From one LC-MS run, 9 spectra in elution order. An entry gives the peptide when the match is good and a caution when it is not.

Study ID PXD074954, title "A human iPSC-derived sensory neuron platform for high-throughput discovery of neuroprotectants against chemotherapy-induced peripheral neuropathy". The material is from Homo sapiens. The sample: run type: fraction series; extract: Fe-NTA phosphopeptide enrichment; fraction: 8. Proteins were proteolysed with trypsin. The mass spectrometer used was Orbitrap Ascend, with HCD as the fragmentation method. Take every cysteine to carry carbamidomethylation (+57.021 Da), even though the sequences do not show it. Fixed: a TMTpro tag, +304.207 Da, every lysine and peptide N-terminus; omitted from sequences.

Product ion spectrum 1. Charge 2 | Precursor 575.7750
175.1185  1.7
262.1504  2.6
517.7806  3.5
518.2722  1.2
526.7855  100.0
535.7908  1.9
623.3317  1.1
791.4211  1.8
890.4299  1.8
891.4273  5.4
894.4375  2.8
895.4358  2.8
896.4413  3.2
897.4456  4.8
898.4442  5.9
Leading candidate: SGSSVS[Phospho]SR [likely, 75%]
Identified fragments: y1 = 175.1185, y2 = 262.1504, prec-H3PO4++ = 526.7855, b4 = 623.3317, b6-H3PO4 = 791.4211

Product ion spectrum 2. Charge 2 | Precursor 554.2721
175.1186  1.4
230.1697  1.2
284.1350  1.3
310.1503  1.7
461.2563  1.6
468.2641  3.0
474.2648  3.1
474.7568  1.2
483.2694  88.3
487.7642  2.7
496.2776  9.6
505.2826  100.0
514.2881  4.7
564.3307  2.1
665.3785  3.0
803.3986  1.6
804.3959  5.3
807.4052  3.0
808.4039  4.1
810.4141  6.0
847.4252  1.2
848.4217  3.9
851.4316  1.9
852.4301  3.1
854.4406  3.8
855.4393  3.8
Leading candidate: TSATTS[Phospho]R [toss-up, 55%]; or TSATT[Phospho]SR [toss-up, 40%]
Same sequence; the site is what is uncertain.
Identified fragments for the first candidate: y1 = 175.1186, prec-H3PO4++ = 505.2826, b3 = 564.3307, b4 = 665.3785

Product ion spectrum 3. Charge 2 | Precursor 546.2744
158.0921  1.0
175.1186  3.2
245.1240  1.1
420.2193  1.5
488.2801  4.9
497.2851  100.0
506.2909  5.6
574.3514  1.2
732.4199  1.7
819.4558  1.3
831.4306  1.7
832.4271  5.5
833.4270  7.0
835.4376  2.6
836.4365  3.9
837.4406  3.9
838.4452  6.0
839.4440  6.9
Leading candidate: T[Phospho]VSSASR [very likely, 90%]; or TVS[Phospho]SASR [long shot, 10%]
Same sequence; the site is what is uncertain.
Backbone bonds with an ion: 2 of 6 | Residues the ladder does not order: T1-S3, S4-S6
Identified fragments for the first candidate: y1-NH3 = 158.0921, y1 = 175.1186, y2-NH3 = 245.1240, y4 = 420.2193, prec-H3PO4++ = 497.2851, b3-H3PO4 = 574.3514, b5-H3PO4 = 732.4199, b6-H3PO4 = 819.4558

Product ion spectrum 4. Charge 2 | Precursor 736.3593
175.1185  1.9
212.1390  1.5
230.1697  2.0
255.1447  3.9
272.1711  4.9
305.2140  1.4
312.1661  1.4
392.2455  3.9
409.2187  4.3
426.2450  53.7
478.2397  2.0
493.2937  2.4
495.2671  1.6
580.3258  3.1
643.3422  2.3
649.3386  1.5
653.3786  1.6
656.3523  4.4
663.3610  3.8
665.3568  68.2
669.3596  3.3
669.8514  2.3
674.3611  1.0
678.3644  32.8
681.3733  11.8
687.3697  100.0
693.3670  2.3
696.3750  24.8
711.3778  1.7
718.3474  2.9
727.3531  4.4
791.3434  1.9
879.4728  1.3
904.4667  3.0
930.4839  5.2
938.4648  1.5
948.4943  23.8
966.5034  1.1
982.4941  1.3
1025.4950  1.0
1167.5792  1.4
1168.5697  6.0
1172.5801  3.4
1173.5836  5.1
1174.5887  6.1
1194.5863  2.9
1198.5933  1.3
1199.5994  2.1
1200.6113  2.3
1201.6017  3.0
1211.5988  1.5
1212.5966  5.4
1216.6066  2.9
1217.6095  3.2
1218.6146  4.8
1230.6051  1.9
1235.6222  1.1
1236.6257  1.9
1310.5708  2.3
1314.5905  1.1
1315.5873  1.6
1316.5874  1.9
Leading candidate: STSTPTS[Phospho]PGPR [near certain, 99%]
Backbone bonds with an ion: 8 of 10 | Residues the ladder does not order: P5-T6, P8-G9
Identified fragments: y1 = 175.1185, y2-NH3 = 255.1447, y2 = 272.1711, whole tag = 305.2140, y3-NH3 = 312.1661, b1 = 392.2455, y4-NH3 = 409.2187, y4 = 426.2450, b2 = 493.2937, y5-H3PO4 = 495.2671, b3 = 580.3258, a4 = 653.3786, b4-H2O = 663.3610, b4 = 681.3733, prec-H3PO4++ = 687.3697, y7-H3PO4 = 693.3670, prec-H2O++ = 727.3531, y7 = 791.3434, b6 = 879.4728, b7-H3PO4 = 948.4943, y10-H3PO4 = 982.4941

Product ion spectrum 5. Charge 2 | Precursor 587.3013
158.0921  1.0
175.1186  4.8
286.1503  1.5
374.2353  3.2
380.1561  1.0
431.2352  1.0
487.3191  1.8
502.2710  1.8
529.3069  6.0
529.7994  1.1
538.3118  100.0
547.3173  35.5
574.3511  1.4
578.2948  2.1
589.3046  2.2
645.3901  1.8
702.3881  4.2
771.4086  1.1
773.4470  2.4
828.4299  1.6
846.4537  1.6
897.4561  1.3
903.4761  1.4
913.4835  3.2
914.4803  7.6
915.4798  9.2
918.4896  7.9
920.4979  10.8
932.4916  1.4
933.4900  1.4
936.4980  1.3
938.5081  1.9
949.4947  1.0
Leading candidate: S[Phospho]ISAQQR [near certain, 99%]
Backbone bonds with an ion: 5 of 6 | Residues the ladder does not order: none
Identified fragments: y1-NH3 = 158.0921, y1 = 175.1186, y2-NH3 = 286.1503, y3 = 431.2352, b2-H3PO4 = 487.3191, y4 = 502.2710, prec-H3PO4++ = 538.3118, b3-H3PO4 = 574.3511, prec-H2O++ = 578.2948, y5 = 589.3046, b4-H3PO4 = 645.3901, y6 = 702.3881, b5-H3PO4 = 773.4470

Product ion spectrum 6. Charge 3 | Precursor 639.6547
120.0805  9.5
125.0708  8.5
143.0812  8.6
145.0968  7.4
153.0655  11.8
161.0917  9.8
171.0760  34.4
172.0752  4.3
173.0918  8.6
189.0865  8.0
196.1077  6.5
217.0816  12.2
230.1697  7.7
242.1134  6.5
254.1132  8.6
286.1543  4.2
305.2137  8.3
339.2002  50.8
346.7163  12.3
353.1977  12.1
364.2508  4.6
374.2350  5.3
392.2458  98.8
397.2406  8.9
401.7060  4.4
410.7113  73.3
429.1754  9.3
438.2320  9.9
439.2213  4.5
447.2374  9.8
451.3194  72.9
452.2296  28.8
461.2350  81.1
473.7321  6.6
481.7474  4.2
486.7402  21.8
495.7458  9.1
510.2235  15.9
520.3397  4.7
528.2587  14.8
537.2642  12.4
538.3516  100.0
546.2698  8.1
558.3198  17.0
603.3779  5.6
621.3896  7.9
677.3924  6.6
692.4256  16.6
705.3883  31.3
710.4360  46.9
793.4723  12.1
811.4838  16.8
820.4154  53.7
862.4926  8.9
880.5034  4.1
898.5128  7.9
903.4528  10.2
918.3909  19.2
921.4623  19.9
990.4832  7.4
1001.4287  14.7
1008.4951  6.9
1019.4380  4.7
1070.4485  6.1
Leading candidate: SPS[Phospho]FDTSTATSK [very likely, 85%]; or S[Phospho]PSFDTSTATSK [long shot, 10%]
Same sequence; the site is what is uncertain.
Backbone bonds with an ion: 7 of 11 | Residues the ladder does not order: P2-D5, A9-T10
Identified fragments for the first candidate: imm(F) = 120.0805, int TA-CO = 145.0968, int TS-CO = 161.0917, int TS-H2O = 171.0760, int TA = 173.0918, int TS = 189.0865, int DT = 217.0816, whole tag = 305.2137, y4-H2O++ = 346.7163, a1 = 364.2508, b1 = 392.2458, y5-H2O++ = 397.2406, y1 = 451.3194, y2-H2O = 520.3397, y2 = 538.3516, b3-H3PO4 = 558.3198, y3-H2O = 621.3896, y4-H2O = 692.4256, b4-H3PO4 = 705.3883, y4 = 710.4360, y5-H2O = 793.4723, y5 = 811.4838, b5-H3PO4 = 820.4154, y6-H2O = 880.5034, y6 = 898.5128, b5 = 918.3909, b6-H3PO4 = 921.4623, b6-H2O = 1001.4287, b7-H3PO4 = 1008.4951, b6 = 1019.4380

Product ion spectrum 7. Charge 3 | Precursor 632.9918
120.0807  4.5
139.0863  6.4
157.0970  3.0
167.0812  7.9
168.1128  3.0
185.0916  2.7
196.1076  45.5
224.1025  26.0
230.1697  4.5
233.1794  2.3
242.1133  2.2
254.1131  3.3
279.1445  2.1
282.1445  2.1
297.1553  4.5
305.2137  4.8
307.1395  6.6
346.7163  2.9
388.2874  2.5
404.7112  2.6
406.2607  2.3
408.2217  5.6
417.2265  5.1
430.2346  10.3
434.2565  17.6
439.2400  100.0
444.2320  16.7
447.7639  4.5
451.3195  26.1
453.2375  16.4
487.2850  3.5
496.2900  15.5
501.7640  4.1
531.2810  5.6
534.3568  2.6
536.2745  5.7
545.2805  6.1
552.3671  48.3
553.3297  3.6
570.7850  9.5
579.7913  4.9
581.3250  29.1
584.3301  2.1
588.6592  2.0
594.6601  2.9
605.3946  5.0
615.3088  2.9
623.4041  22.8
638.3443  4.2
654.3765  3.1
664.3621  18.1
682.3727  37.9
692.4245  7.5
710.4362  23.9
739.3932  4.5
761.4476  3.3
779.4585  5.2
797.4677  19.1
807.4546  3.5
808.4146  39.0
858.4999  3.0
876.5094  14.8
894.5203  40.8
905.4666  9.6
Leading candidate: EFTGS[Phospho]PPSSATK [near certain, 99%]
Backbone bonds with an ion: 11 of 11 | Residues the ladder does not order: none
Identified fragments: imm(F) = 120.0807, int PS-CO = 157.0970, int PS-H2O = 167.0812, int PS = 185.0916, int PPS = 282.1445, whole tag = 305.2137, y4-H2O++ = 346.7163, a1 = 406.2607, b1 = 434.2565, y6++ = 447.7639, y1 = 451.3195, y7-H2O++ = 487.2850, y7++ = 496.2900, y2-H2O = 534.3568, y2 = 552.3671, a2 = 553.3297, y8-H2O++ = 570.7850, y8++ = 579.7913, b2 = 581.3250, y3-H2O = 605.3946, y3 = 623.4041, a3 = 654.3765, b3-H2O = 664.3621, b3 = 682.3727, y4-H2O = 692.4245, y4 = 710.4362, b4 = 739.3932, y5-H2O = 779.4585, y5 = 797.4677, b5-H3PO4 = 808.4146, y6-H2O = 876.5094, y6 = 894.5203, b6-H3PO4 = 905.4666

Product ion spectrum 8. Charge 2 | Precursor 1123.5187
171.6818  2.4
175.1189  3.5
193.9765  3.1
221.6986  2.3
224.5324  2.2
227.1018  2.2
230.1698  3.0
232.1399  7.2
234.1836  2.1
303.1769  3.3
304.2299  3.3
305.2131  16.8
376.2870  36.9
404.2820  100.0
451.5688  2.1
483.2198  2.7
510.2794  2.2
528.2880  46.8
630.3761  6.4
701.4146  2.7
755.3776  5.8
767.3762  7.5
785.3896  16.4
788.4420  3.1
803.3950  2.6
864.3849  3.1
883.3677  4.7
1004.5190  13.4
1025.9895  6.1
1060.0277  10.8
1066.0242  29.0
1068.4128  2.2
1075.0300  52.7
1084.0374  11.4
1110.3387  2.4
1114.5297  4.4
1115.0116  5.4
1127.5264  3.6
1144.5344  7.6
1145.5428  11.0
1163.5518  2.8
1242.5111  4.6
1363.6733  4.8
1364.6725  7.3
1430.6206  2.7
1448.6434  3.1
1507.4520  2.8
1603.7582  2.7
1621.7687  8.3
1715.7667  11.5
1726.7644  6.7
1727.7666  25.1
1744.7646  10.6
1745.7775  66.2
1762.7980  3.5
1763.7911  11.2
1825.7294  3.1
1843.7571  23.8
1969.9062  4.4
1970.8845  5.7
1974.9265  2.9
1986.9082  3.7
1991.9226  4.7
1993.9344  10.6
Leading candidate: VPEASSEPFDTSS[Phospho]PQAGR [very likely, 90%]; or VPEASSEPFDTS[Phospho]SPQAGR [long shot, 5%]
Same sequence; the site is what is uncertain.
Backbone bonds with an ion: 10 of 17 | Residues the ladder does not order: P2-E3, S6-E7, P8-D10, T11-S13, P14-Q15
Identified fragments for the first candidate: y1 = 175.1189, int PE = 227.1018, y2 = 232.1399, y3 = 303.1769, whole tag = 305.2131, a1 = 376.2870, b1 = 404.2820, y5 = 528.2880, b3 = 630.3761, b4 = 701.4146, y8-H3PO4 = 785.3896, b5 = 788.4420, y8 = 883.3677, b7 = 1004.5190, prec-NH3++ = 1115.0116, y11-H3PO4 = 1144.5344, y11 = 1242.5111, b10 = 1363.6733, b10 iso1 = 1364.6725, y17-H3PO4 = 1744.7646, y17-NH3 = 1825.7294

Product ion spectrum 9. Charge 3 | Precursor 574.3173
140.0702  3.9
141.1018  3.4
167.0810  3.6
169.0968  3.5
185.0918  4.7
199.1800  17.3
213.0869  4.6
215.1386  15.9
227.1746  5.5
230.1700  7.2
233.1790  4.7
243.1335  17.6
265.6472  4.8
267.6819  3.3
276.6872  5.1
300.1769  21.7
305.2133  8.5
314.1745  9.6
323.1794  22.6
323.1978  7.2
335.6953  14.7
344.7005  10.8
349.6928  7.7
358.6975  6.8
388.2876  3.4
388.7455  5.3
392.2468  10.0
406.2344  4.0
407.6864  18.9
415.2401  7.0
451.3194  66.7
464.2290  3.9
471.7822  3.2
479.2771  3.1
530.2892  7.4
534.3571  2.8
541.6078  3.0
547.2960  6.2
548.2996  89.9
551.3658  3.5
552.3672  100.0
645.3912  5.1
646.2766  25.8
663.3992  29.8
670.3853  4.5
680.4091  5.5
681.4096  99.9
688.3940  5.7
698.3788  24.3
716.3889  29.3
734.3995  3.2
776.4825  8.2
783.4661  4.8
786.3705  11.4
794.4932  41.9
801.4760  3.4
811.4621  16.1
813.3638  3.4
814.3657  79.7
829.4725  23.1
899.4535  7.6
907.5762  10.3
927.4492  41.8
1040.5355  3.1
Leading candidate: SSS[Phospho]PALIETK [very likely, 95%]
Backbone bonds with an ion: 8 of 9 | Residues the ladder does not order: P4-A5
Identified fragments: int PA-CO = 141.1018, int PA = 169.0968, int LI-CO = 199.1800, int IE-CO = 215.1386, int LI = 227.1746, int IE = 243.1335, y2-H2O++ = 267.6819, y2++ = 276.6872, whole tag = 305.2133, y4-H2O++ = 388.7455, b1 = 392.2468, y1 = 451.3194, b2 = 479.2771, y2-H2O = 534.3571, b3-H3PO4 = 548.2996, y2 = 552.3672, b3 = 646.2766, y3-H2O = 663.3992, y3 = 681.4096, b5-H3PO4 = 716.3889, y4-H2O = 776.4825, a5 = 786.3705, y4 = 794.4932, b5 = 814.3657, b6-H3PO4 = 829.4725, a6 = 899.4535, y5 = 907.5762, b6 = 927.4492, b7 = 1040.5355